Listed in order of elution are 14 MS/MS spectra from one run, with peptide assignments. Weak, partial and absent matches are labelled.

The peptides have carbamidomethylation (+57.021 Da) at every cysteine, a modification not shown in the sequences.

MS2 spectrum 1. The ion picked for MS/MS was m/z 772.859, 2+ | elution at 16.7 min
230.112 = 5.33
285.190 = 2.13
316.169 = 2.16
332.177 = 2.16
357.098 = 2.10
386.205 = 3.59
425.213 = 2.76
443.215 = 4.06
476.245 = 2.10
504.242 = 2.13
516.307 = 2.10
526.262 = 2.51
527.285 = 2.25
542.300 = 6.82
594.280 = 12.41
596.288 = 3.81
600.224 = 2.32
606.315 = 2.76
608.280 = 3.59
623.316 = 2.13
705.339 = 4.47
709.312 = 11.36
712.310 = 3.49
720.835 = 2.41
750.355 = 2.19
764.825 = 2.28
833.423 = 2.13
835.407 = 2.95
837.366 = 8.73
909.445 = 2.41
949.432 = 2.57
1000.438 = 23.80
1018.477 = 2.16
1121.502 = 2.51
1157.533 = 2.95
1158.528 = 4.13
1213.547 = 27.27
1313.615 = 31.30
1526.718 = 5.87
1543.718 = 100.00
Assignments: -
Matches: unassigned

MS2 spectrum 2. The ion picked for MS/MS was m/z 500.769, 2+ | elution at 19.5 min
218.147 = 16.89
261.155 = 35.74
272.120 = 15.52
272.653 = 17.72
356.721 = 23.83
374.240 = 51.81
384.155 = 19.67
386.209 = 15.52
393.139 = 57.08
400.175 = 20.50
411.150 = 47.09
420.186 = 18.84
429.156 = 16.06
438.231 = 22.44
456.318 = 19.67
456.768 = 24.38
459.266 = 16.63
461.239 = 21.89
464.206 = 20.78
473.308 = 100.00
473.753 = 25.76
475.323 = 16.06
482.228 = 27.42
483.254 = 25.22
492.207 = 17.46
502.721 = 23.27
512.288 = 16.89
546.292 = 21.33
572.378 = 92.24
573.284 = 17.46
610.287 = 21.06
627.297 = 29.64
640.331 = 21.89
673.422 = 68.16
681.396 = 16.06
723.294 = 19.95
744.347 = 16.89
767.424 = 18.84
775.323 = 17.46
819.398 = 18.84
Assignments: -
Matches: unknown

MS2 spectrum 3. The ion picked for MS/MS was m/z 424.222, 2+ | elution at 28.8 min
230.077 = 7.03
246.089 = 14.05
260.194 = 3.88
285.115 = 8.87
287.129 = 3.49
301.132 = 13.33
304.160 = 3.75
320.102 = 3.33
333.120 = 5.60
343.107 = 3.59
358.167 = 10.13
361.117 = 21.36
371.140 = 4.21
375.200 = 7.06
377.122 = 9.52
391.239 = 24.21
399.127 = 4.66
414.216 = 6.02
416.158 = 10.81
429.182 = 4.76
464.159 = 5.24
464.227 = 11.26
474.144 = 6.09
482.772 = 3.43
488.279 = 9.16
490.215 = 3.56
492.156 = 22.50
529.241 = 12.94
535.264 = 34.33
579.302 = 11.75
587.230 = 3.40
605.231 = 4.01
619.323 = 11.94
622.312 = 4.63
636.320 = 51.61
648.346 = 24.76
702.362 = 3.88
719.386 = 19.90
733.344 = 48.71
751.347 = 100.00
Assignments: -
Matches: none found

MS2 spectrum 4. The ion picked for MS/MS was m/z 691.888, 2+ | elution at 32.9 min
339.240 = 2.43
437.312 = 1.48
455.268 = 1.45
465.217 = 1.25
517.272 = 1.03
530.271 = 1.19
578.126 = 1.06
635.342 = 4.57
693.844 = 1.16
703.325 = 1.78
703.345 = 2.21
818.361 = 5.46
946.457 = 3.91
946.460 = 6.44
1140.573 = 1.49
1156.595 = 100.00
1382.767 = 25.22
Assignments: -
Matches: not identified

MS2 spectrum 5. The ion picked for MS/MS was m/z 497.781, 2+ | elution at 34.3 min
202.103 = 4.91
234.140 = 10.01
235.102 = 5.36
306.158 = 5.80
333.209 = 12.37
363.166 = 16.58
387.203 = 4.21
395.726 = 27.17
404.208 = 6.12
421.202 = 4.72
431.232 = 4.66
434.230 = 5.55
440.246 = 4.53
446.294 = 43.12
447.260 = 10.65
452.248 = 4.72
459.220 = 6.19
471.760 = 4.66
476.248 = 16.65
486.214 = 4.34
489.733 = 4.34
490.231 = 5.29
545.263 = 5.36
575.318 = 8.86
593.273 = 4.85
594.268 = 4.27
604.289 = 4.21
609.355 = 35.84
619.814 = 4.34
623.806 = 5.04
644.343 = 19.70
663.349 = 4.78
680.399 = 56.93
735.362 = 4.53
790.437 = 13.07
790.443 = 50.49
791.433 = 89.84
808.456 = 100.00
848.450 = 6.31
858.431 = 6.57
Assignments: -
Matches: not identified

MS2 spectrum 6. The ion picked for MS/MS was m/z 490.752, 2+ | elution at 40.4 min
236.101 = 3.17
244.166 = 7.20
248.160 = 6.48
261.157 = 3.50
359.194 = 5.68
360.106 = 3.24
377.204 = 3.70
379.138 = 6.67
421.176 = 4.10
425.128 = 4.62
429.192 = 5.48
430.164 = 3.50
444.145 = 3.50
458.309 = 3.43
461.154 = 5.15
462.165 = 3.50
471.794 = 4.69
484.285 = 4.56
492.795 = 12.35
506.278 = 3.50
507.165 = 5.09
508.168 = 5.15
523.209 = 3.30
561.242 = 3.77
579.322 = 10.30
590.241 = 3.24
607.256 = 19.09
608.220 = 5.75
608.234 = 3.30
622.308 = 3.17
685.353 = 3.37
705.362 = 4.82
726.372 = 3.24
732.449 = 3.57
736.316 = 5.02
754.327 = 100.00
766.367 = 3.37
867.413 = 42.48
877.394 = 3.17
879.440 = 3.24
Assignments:
248.16 → y2
377.20 → y3
607.26 → y5
754.33 → y6
867.41 → y7
359.19 → y3-H2O
590.24 → y5-NH3
736.32 → y6-H2O
360.11 → internal DDE
461.15 → internal DDET
Matches:
1) ILFDDETK [0.95]
Molecular formula: C44H69N9O16
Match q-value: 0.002

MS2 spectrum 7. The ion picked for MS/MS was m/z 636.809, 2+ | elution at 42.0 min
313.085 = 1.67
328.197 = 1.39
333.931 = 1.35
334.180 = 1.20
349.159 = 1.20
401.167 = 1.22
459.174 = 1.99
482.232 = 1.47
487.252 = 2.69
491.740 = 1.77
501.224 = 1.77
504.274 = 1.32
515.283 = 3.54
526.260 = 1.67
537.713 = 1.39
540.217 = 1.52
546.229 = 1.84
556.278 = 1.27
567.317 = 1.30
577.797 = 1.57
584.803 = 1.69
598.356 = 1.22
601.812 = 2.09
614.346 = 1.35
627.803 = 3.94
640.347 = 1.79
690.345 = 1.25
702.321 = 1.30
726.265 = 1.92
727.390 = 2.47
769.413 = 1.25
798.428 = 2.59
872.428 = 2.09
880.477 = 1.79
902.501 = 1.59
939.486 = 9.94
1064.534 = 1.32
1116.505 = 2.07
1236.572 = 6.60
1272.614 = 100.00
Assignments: -
Matches: none found

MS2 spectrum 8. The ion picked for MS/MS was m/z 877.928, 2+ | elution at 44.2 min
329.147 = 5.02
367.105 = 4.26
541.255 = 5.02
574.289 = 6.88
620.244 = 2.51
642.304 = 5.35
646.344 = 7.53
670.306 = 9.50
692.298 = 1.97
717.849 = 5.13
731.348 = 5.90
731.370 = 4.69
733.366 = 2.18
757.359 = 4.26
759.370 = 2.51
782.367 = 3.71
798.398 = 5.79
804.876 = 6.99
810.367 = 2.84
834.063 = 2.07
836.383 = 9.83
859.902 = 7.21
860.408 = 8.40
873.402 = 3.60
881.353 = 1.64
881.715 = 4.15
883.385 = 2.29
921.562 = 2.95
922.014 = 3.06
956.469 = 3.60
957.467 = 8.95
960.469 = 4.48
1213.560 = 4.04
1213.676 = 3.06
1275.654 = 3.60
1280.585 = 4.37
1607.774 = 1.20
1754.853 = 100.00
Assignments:
957.47 → y8
1607.77 → y13
798.40 → b6
804.88 → b13²⁺
1754.85 → precursor
Matches:
1) FPDFKYYM[Oxidation]TTLANK [0.35]
2) none of these [0.65]

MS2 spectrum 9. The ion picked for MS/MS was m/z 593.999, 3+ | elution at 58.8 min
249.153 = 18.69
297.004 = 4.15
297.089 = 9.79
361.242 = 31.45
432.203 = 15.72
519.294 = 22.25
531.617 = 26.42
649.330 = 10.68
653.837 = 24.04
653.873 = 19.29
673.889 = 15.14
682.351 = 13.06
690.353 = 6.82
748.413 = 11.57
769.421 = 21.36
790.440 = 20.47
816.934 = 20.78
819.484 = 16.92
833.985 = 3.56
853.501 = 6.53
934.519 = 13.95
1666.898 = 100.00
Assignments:
361.24 → y3
819.48 → y7
934.52 → y8
790.44 → y14²⁺
1666.90 → y15
Matches:
1) LSSFLNALDSKDKLTK [0.90]
Molecular formula: C79H134N20O26
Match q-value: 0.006

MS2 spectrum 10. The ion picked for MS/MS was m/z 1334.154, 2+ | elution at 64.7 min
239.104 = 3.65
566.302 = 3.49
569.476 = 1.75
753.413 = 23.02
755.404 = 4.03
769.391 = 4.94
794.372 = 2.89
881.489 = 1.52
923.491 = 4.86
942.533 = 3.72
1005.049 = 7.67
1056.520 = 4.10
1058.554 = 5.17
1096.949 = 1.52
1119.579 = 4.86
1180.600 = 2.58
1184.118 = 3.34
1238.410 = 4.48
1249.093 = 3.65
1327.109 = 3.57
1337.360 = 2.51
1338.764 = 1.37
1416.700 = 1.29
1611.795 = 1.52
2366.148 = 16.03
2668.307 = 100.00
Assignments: -
Matches: no confident match

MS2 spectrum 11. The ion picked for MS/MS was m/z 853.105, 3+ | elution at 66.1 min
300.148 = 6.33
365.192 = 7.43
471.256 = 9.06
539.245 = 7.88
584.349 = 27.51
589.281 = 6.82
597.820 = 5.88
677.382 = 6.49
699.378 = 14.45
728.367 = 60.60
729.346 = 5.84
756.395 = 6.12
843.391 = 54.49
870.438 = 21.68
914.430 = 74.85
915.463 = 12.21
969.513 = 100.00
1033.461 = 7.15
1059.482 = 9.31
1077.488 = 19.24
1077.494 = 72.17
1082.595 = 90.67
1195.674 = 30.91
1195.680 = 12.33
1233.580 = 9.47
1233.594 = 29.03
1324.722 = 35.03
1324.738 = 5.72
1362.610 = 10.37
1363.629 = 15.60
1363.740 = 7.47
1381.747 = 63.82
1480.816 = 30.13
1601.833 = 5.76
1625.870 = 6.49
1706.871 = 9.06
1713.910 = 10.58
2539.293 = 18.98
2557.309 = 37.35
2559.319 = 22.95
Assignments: -
Matches: no peptide assigned

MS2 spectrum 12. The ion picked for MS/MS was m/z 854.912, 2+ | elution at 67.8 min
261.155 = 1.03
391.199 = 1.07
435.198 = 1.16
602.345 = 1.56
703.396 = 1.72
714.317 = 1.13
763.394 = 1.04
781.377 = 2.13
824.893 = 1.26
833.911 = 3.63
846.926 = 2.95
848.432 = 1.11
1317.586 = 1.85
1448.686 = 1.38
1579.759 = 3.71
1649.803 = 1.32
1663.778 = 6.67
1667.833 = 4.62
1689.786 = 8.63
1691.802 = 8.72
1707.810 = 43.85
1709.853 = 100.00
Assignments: -
Matches: none found

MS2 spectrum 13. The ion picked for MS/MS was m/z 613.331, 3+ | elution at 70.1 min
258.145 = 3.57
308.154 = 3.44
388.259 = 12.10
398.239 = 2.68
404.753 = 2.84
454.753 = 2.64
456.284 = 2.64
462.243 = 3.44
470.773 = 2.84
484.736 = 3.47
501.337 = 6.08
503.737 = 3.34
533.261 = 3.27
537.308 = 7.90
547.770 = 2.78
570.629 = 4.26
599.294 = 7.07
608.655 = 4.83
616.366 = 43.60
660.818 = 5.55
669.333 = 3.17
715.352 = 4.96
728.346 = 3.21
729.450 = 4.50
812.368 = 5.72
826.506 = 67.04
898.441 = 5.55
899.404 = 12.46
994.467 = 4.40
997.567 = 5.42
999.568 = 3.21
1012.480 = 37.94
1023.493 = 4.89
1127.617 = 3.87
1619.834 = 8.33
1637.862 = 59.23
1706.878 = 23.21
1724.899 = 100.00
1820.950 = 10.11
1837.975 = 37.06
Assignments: -
Matches: no peptide assigned

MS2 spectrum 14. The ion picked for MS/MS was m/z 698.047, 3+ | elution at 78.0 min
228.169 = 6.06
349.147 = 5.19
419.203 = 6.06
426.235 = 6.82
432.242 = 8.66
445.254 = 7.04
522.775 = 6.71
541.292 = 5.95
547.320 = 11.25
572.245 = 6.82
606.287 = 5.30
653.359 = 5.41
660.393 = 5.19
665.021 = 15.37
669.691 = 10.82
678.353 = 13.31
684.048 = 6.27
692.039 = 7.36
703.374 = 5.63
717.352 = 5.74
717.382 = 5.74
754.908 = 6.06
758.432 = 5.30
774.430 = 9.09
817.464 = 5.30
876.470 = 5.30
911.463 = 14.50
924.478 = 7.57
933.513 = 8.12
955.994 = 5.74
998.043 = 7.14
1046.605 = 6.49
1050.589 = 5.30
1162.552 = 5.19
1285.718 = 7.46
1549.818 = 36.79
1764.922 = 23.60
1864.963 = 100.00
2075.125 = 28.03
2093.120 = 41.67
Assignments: -
Matches: unknown

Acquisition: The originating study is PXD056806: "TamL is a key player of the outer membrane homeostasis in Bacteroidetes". This one is from Flavobacterium johnsoniae. Experimental condition: medium: CYE medium. Protease used: trypsin. Mass spectrometer used: timsTOF Pro.